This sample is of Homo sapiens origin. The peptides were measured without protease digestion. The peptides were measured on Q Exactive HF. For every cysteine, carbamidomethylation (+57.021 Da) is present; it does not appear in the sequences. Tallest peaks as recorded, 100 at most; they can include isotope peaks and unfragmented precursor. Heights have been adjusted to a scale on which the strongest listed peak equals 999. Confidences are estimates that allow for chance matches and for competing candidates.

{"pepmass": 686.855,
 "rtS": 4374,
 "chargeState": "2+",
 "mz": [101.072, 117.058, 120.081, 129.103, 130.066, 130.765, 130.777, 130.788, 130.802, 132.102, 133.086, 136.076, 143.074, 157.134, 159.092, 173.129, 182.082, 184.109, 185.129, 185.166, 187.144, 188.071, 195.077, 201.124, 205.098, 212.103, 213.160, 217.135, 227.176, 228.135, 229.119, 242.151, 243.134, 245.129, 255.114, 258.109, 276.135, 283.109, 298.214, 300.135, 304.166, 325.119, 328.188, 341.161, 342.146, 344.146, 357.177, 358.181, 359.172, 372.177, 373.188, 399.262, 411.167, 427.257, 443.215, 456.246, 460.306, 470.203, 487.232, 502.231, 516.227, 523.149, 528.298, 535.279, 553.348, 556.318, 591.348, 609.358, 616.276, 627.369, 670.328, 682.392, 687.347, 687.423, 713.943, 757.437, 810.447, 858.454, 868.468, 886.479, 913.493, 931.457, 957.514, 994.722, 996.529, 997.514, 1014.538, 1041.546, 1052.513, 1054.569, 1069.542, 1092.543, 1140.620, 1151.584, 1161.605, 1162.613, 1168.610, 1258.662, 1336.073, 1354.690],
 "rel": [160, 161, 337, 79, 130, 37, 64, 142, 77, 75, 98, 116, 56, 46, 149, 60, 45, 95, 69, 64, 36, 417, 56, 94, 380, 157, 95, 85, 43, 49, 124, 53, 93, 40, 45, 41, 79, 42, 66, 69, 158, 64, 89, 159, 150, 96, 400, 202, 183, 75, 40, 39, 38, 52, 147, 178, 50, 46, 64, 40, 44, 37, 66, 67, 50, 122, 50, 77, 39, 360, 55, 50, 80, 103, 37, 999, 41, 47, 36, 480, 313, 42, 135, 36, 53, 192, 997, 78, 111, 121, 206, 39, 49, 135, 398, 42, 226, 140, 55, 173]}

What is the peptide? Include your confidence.
NPFQEPRTVVW (99%)

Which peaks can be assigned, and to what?
m/z 101.072: Imm-Q
m/z 120.081: Imm-F
m/z 159.092: Imm-W
m/z 173.129: int. TV-CO
m/z 184.109: a_2+
m/z 195.077: b_2-NH3+
m/z 201.124: int. TV
m/z 205.098: y_1+
m/z 212.103: b_2+
m/z 217.135: int. PF-CO
m/z 245.129: int. PF
m/z 258.109: int. QE
m/z 276.135: int. FQ
m/z 304.166: y_2+
m/z 341.161: b_3-H2O+
m/z 342.146: b_3-NH3+
m/z 359.172: b_3+
m/z 373.188: int. PFQ
m/z 470.203: b_4-NH3+
m/z 487.232: b_4+
m/z 502.231: int. PFQE
m/z 535.279: b_9++
m/z 553.348: int. PRTVV
m/z 616.276: b_5+
m/z 757.437: y_6+
m/z 868.468: y_7-H2O+
m/z 886.479: y_7+
m/z 996.529: y_8-H2O+
m/z 997.514: y_8-NH3+
m/z 1014.538: y_8+
m/z 1041.546: a_9+
m/z 1052.513: b_9-NH3+
m/z 1069.542: b_9+
m/z 1140.620: a_10+
m/z 1151.584: b_10-NH3+
m/z 1161.605: y_9+
m/z 1162.613: y_9+ 13C
m/z 1168.610: b_10+
m/z 1258.662: y_10+

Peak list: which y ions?
y1, y2, y6, y7, y8, y9 and y10.

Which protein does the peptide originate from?
AP-5 complex subunit sigma-1 (AP5S1, Q9NUS5), residues 104 to 114.

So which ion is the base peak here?
The ion y_6+ gives the peak at m/z 757.437; it corresponds to the last 6 residues (PRTVVW), charge 1+.